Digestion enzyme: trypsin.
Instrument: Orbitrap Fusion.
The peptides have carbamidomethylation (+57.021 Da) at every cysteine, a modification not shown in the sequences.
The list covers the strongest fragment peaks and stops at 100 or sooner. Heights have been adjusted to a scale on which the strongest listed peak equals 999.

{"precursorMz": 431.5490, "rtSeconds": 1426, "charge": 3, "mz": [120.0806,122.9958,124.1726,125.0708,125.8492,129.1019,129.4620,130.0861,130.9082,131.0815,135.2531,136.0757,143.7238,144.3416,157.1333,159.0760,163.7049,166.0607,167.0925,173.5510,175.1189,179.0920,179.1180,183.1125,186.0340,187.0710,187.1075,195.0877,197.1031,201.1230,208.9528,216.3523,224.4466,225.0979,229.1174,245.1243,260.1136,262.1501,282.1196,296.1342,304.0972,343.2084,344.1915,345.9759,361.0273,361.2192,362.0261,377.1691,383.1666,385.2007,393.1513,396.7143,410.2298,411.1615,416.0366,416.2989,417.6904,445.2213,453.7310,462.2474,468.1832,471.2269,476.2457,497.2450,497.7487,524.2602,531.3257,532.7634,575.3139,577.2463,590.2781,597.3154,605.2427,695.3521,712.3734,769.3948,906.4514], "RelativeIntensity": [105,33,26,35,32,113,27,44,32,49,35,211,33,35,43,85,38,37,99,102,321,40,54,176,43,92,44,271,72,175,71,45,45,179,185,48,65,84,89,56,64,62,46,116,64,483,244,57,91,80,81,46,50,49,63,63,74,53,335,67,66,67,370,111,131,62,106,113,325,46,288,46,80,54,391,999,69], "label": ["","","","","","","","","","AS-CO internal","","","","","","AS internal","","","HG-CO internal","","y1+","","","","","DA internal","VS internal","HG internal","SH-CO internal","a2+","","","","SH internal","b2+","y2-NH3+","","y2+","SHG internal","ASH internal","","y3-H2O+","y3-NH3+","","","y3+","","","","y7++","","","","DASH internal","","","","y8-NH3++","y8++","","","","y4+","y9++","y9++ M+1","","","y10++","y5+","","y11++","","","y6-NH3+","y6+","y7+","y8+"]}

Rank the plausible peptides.
LDASHGHVDVSR - near certain, 99%

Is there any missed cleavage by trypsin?
Zero.